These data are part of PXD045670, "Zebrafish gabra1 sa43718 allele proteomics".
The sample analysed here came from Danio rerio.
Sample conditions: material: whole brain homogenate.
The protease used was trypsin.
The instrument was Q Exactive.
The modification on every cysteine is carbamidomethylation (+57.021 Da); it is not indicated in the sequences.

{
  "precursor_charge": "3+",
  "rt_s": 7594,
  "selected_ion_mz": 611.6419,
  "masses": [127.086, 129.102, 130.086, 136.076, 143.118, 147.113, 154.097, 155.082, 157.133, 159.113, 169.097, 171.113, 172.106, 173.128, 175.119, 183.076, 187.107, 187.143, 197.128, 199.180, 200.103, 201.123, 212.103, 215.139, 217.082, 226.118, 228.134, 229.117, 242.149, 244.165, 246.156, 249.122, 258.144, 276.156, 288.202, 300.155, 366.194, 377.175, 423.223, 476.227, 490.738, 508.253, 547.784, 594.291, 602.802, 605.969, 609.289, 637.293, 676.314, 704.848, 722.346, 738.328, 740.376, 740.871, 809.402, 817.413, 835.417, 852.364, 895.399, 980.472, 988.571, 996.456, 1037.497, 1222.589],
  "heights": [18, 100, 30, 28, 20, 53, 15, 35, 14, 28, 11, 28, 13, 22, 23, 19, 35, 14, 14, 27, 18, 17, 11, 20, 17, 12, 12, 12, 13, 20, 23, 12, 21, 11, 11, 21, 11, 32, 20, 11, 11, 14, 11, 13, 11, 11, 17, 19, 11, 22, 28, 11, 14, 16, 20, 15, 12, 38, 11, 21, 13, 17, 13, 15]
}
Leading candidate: QAGPASVELKNEADFEK (99%)
Modifications: none; Molecular formula: C79H125N21O29; Monoisotopic mass: 1831.8952 Da; Error: +4.7 ppm; Cleavages seen: 11 of 16; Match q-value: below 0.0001; Residues whose order the peaks leave open: Q1-A2, G3-P4, S6-V7, E8-L9, A13-D14
Matched peaks: {"y1": 147.113, "y2": 276.156, "y3": 423.223, "y5": 609.289, "y6": 738.328, "y7": 852.364, "y8": 980.472, "y8^2+": 490.738, "y10": 1222.589, "y12^2+": 704.848, "y13^2+": 740.376, "y15^2+": 817.413, "b2": 200.103, "y1-H2O": 129.102, "y1-NH3": 130.086, "y2-H2O": 258.144, "y10-H2O^2+": 602.802, "b2-NH3": 183.076, "b7-NH3": 594.291, "b8-H2O": 722.346, "b9-H2O": 835.417, "a2": 172.106, "p-NH3^3+": 605.969, "internal-AGP": 226.118, "y13^2+ 13C": 740.871}